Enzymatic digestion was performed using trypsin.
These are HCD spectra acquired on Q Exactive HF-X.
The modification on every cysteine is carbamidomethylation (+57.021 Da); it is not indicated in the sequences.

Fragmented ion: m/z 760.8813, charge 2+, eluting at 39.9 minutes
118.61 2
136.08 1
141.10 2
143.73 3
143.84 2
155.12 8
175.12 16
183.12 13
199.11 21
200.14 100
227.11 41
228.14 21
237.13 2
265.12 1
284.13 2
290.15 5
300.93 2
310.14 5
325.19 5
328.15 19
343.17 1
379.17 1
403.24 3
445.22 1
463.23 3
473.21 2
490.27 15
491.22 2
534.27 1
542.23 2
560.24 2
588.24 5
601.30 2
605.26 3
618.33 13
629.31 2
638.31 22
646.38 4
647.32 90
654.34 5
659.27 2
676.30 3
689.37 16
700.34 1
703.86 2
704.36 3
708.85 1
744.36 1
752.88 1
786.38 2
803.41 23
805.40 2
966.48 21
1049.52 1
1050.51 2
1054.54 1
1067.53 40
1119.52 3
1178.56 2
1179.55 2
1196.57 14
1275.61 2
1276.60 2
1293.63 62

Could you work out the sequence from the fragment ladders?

Converting the precursor at m/z 760.8813 (2+) to neutral mass gives 1519.748 Da.

y fragments, read from the C-terminus, starting with one water and one proton (19.018):
y1 175.12: +156.10 = R
y2 290.15: +115.03 = D
y3 403.24: +113.09 = L/I
y4 490.27: +87.03 = S
y5 618.33: +128.06 = Q
y6 689.37: +71.04 = A
y7 803.41: +114.04 = N
y8 966.48: +163.07 = Y
y9 1067.53: +101.05 = T
y10 1196.57: +129.04 = E
y11 1293.63: +97.06 = P
Intact peptide (MH+) less the final y ion: 227.13 = a gap consistent with A + R, or L/I + N, or Q + V

b ladder (N-terminus first), start = proton (1.007):
b2 228.14: +227.13 = a gap consistent with A + R, or L/I + N, or Q + V
b3 325.19: +97.05 = P

These steps get as far as [227.13 Da]PETYNAQSLDR, leaving the gaps open. L = Leu or Ile.

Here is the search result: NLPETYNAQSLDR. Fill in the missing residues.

227.13 Da is NL, whose residues add up to 227.127.
Peptide mass: 1519.727 Da (calculated).

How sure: 99%
Identified fragments: imm. Y = 136.08, y1 = 175.12, internal PE-CO = 199.11, a2 = 200.14, internal PE = 227.11, b2 = 228.14, internal TY-CO = 237.13, internal TY = 265.12, y2 = 290.15, internal PET-H2O = 310.14, b3 = 325.19, internal PET = 328.15, internal TYN = 379.17, y3 = 403.24, y4 = 490.27, internal PETY = 491.22, y9(2+) = 534.27, y5-NH3 = 601.30, internal PETYN = 605.26, y5 = 618.33, y11-H2O(2+) = 638.31, y11(2+) = 647.32, internal PETYNA = 676.30, y6 = 689.37, b6-H2O = 700.34, y12(2+) = 703.86, y12(2+) iso1 = 704.36, y7 = 803.41, y8 = 966.48, y9-H2O = 1049.52, y9-NH3 = 1050.51, y9 = 1067.53, y10-H2O = 1178.56, y10-NH3 = 1179.55, y10 = 1196.57, y11-H2O = 1275.61, y11-NH3 = 1276.60, y11 = 1293.63